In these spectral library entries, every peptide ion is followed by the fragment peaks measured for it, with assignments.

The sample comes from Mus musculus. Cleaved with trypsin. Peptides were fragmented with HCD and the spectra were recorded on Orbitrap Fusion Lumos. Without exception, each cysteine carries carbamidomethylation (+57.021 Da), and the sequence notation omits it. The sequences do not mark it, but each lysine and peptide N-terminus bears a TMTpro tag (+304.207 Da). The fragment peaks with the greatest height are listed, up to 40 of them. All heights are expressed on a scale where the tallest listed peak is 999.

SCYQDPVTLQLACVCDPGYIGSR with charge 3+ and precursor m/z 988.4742
136.076	77	imm Y
169.133	88	internal-PV-CO
175.119	47	y1
178.255	63	?
178.265	139	?
187.144	46	internal-TL-CO
197.128	64	internal-PV
215.139	81	internal-TL
230.170	62	?
242.150	63	internal-LQ
244.093	43	internal-QD
280.166	235	internal-PVT-H2O
298.177	80	internal-PVT
305.215	44	tag ion
318.145	66	internal-PGY
319.172	108	y3
343.198	61	internal-TLQ
395.192	50	?
432.258	100	y4
451.321	66	?
528.243	82	?
552.278	92	b2
619.295	47	?
628.300	61	?
675.839	63	?
715.341	107	b3
732.369	53	y7-NH3
749.395	999	y7
756.949	43	?
843.401	197	b4
864.417	41	y8
958.427	792	b5
1024.452	102	y9
1123.522	57	y10
1126.553	42	a7
1154.549	110	b7
1237.589	81	b8-H2O
1283.557	89	y11
1354.596	94	y12
1467.669	46	y13
Match probability: 99%

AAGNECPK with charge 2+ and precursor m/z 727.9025
175.119	68	?
178.262	239	?
210.025	87	?
230.171	329	?
305.215	134	tag ion
348.257	113	a1
376.252	349	b1
388.287	63	?
392.251	57	?
447.289	223	b2
451.321	154	y1
504.311	85	b3
548.374	999	y2
550.223	57	?
590.358	71	a4
598.317	83	?
606.832	286	?
618.357	158	b4
691.378	65	y3-NH3
708.406	247	y3
718.894	104	p-H2O 2+
719.390	177	p-NH3 2+
747.397	368	b5
816.413	86	?
837.446	138	y4
879.433	182	a6
890.393	58	?
907.429	434	b6
951.494	62	y5
1008.517	160	y6
1079.549	242	y7
1150.591	127	?
1225.634	185	?
1279.647	89	?
1280.637	134	?
1294.669	177	?
1295.650	86	?
1296.665	103	?
1297.671	556	?
1298.672	633	?
Match probability: 99%